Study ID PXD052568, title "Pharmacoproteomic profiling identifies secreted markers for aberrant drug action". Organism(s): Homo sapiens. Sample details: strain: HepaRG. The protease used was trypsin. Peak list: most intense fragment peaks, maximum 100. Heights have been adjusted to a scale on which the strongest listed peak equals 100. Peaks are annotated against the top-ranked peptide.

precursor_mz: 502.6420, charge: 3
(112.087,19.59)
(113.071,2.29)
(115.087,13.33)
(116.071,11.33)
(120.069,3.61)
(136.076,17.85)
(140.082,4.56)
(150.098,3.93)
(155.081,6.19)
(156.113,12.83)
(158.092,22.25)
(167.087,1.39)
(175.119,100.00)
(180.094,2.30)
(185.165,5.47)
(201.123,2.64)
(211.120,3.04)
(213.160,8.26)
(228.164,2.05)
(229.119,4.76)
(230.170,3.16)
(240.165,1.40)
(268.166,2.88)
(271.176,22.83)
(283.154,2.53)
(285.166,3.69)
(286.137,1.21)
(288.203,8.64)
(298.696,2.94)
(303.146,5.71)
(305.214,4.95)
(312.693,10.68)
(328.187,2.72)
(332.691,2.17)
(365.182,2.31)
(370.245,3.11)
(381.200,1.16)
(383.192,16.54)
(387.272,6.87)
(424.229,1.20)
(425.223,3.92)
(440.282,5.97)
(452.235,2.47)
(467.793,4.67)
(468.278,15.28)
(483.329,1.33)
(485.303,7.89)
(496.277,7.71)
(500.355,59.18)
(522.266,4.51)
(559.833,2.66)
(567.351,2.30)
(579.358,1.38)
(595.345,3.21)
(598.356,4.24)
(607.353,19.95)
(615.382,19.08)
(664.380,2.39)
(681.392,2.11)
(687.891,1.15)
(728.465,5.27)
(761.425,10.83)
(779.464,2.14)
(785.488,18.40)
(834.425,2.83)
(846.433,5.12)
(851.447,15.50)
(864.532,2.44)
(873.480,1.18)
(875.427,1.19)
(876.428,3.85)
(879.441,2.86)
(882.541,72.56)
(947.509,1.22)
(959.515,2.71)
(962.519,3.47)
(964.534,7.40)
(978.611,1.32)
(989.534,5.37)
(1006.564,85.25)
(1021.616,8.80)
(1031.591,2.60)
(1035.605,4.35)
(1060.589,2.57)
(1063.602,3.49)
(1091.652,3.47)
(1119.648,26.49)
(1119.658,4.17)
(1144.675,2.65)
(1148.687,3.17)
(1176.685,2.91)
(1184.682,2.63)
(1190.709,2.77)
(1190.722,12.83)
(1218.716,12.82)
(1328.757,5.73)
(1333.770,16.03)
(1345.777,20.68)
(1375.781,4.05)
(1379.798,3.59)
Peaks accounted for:
175.12  y1
288.20  y2
387.27  y3
500.36  y4
615.38  y5
728.47  y6
785.49  y7
882.54  y8
468.28  b1
312.69  b2²⁺
1006.56  b6
1119.65  b7
1218.72  b8
158.09  y1-NH3
271.18  y2-NH3
370.25  y3-NH3
483.33  y4-NH3
598.36  y5-NH3
864.53  y8-H2O
1021.62  y9-NH3
607.35  b2-NH3
761.43  b4-NH3
989.53  b6-NH3
440.28  a1
1091.65  a7
1190.72  a8
155.08  internal-PG
185.17  internal-LV-CO
201.12  internal-LD-CO
213.16  internal-LV
229.12  internal-LD
268.17  internal-PGL
286.14  internal-GLD
328.19  internal-DLV
383.19  internal-PGLD
496.28  internal-PGLDL
595.35  internal-PGLDLV
112.09  imm. R-NH3
136.08  imm. Y
305.21  cleaved tag
Best match: (tmtpro)-YRPGLDLVLR (secure)
Theoretical neutral mass: 1504.9050 Da
Share of listed intensity explained: 72%
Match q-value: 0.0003
Protein's organism: Homo sapiens